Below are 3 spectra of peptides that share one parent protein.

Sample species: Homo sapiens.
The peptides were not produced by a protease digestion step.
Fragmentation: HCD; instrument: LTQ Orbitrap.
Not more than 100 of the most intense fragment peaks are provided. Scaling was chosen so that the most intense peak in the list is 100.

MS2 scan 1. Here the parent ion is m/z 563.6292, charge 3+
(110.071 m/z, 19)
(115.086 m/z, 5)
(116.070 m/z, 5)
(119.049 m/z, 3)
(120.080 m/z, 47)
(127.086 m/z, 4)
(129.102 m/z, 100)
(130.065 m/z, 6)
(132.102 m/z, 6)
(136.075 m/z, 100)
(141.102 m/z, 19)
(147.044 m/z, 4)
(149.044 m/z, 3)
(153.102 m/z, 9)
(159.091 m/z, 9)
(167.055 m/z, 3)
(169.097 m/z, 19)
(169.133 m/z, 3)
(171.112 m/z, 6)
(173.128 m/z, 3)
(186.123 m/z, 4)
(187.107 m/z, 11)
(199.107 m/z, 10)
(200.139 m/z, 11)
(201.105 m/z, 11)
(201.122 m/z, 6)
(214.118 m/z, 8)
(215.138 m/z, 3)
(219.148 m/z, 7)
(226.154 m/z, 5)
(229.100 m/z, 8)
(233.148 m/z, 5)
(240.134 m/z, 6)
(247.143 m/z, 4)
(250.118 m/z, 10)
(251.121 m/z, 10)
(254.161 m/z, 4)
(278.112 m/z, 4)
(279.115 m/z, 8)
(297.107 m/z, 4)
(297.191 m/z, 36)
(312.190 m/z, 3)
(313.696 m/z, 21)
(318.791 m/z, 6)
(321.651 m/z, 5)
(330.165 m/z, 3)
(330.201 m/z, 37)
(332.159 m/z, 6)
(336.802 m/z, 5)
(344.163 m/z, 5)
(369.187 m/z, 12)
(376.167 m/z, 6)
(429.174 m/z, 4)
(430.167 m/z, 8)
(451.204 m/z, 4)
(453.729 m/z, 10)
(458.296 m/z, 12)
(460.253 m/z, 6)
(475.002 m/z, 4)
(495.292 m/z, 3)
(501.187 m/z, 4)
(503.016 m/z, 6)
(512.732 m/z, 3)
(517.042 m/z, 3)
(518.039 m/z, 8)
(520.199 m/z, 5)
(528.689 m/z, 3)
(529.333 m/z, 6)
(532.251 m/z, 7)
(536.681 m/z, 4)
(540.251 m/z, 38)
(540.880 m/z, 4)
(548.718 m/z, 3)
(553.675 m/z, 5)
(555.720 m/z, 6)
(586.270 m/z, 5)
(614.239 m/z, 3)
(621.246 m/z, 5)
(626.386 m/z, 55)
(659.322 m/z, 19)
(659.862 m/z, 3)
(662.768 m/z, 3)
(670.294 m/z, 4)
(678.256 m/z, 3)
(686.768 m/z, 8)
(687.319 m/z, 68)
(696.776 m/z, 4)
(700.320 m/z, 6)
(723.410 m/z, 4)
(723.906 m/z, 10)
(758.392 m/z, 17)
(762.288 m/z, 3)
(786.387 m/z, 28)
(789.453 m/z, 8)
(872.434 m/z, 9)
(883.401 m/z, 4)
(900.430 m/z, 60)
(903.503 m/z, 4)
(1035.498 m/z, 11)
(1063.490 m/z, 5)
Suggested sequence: RPDNGFVNYPAKPTL (prob. 99%)
Explained peaks: imm. F = 120.080, y1+ = 132.102, imm. Y = 136.075, internal PA-CO = 141.102, internal PA = 169.097, internal PT-CO = 171.112, internal VN-CO = 186.123, internal PT = 199.107, internal AK = 200.139, internal VN = 214.118, y2-H2O+ = 215.138, internal FV-CO = 219.148, internal KP = 226.154, y2+ = 233.148, internal FV = 247.143, internal NY-CO = 250.118, b2+ = 254.161, internal NY = 278.112, internal PAK = 297.191, y3-H2O+ = 312.190, y6++ = 313.696, y3+ = 330.201, internal YPA = 332.159, b6++ = 344.163, b3+ = 369.187, y4+ = 458.296, internal YPAK = 460.253, internal PAKPT = 495.292, y5+ = 529.333, b9++ = 532.251, b5+ = 540.251, y6+ = 626.386, a6+ = 659.322, b6-NH3+ = 670.294, b6+ = 687.319, a7+ = 758.392, b7+ = 786.387, y7+ = 789.453, a8+ = 872.434, b8-NH3+ = 883.401, b8+ = 900.430, a9+ = 1035.498, b9+ = 1063.490

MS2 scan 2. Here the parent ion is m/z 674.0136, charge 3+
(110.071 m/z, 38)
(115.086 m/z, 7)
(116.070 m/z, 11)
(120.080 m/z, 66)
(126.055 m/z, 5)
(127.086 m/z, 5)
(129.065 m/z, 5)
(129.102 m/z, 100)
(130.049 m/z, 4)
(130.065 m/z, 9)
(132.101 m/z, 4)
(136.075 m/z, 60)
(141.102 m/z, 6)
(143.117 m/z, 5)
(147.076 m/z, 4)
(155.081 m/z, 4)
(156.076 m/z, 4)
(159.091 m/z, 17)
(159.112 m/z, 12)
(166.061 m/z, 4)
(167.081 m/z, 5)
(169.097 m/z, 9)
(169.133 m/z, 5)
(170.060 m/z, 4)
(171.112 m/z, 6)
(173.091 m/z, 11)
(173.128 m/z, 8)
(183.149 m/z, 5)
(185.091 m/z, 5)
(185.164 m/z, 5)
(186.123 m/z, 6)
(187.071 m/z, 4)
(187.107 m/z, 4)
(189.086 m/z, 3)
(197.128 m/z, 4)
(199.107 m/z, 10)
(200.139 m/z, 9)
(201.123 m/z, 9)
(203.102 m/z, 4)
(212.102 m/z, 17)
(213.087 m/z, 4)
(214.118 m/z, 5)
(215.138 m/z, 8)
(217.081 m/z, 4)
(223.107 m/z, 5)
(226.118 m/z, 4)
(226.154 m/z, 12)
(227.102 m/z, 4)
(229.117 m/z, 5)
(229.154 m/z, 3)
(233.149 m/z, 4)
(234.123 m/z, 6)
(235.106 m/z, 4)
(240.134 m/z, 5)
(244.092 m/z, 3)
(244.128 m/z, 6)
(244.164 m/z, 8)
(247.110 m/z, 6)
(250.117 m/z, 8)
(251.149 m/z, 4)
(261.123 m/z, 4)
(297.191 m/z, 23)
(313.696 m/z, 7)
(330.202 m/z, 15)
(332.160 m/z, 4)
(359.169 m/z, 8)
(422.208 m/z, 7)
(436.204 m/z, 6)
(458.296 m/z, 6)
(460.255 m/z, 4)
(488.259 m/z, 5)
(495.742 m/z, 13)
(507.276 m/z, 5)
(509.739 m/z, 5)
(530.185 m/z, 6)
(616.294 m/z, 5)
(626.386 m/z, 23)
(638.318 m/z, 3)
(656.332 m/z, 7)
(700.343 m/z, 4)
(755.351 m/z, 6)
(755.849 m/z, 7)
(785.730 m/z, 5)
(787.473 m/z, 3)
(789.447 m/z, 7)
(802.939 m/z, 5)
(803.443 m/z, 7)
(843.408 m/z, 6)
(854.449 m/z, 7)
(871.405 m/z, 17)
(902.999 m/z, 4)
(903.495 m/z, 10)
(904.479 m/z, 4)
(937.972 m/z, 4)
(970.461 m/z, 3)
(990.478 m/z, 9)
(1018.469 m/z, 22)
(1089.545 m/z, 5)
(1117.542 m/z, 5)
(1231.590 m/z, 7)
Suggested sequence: FPSRPDNGFVNYPAKPTL (prob. 99%)
Explained peaks: imm. F = 120.080, y1+ = 132.101, imm. Y = 136.075, y2-H2O+ = 215.138, y2+ = 233.149, internal PAK = 297.191, y6++ = 313.696, y3+ = 330.202, b3+ = 332.160, b8++ = 436.204, y4+ = 458.296, internal YPAK = 460.255, b4+ = 488.259, b9++ = 509.739, b11++ = 616.294, y6+ = 626.386, b6+ = 700.343, y7+ = 789.447, a8+ = 843.408, b8+ = 871.405, y8+ = 903.495, a9+ = 990.478, b9+ = 1018.469, a10+ = 1089.545, b10+ = 1117.542, b11+ = 1231.590

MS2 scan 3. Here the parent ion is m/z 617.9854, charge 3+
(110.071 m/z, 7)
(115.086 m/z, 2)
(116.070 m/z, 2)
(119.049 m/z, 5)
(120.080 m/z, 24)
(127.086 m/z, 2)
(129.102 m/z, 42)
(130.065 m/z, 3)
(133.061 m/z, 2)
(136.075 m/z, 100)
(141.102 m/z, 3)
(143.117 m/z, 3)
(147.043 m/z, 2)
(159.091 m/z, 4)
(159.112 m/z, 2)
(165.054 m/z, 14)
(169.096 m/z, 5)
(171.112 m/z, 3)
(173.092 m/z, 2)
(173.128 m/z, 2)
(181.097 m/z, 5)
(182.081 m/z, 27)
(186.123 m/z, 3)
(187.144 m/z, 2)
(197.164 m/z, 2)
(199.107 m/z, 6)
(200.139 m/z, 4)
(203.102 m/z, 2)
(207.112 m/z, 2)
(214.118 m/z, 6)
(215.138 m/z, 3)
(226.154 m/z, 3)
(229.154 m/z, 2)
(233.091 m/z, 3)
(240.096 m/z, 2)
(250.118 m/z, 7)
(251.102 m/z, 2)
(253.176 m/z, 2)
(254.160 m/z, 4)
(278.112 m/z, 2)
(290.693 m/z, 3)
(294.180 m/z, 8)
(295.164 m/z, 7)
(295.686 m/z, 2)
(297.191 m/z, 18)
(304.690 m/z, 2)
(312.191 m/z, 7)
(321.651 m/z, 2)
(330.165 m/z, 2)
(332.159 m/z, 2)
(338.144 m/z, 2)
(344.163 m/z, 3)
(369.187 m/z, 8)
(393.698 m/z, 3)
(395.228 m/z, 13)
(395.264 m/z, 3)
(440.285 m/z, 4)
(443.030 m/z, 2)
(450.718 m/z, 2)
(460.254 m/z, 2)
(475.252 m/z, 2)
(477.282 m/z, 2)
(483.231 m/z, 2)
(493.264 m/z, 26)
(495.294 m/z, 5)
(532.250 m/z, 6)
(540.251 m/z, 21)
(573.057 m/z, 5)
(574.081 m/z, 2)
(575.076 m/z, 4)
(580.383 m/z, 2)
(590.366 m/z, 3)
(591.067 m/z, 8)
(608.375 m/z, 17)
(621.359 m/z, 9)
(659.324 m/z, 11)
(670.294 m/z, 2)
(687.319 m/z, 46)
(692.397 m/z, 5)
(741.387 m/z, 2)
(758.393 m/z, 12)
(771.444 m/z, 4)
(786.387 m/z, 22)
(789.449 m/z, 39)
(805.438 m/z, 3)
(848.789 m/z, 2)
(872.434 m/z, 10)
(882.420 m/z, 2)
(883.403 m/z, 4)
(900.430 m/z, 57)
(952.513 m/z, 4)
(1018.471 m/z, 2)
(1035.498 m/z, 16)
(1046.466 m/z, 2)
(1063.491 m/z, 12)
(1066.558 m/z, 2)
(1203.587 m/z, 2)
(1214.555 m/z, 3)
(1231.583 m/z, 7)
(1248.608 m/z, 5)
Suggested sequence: RPDNGFVNYPAKPTLY (prob. 99%)
Explained peaks: imm. F = 120.080, imm. Y = 136.075, internal PA-CO = 141.102, internal PA = 169.096, internal PT-CO = 171.112, internal PT-H2O = 181.097, y1+ = 182.081, internal VN-CO = 186.123, internal TL-CO = 187.144, internal PT = 199.107, internal AK = 200.139, internal VN = 214.118, internal TL = 215.138, internal KP = 226.154, internal NY-CO = 250.118, b2+ = 254.160, internal NY = 278.112, internal PTL-H2O = 294.180, y2+ = 295.164, internal PAK = 297.191, internal PTL = 312.191, internal YPA = 332.159, b6++ = 344.163, b3+ = 369.187, b7++ = 393.698, y7++ = 395.228, internal KPTL = 440.285, b8++ = 450.718, internal YPAK = 460.254, y4-H2O+ = 475.252, b4+ = 483.231, y4+ = 493.264, internal PAKPT = 495.294, b9++ = 532.250, b5+ = 540.251, internal PAKPTL = 608.375, y5+ = 621.359, a6+ = 659.324, b6-NH3+ = 670.294, b6+ = 687.319, y6+ = 692.397, a7+ = 758.393, y7-H2O+ = 771.444, b7+ = 786.387, y7+ = 789.449, a8+ = 872.434, b8-H2O+ = 882.420, b8-NH3+ = 883.403, b8+ = 900.430, y8+ = 952.513, a9+ = 1035.498, b9-NH3+ = 1046.466, b9+ = 1063.491, y9+ = 1066.558, a11+ = 1203.587, b11-NH3+ = 1214.555, b11+ = 1231.583

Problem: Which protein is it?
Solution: Beta-2-glycoprotein 1 (APOH, P02749).

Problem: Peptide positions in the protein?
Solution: FPSRPDNGFVNYPAKPTL (207-224), RPDNGFVNYPAKPTL (210-224), RPDNGFVNYPAKPTLY (210-225).

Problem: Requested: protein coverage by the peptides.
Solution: Coverage 6% (19/345 residues).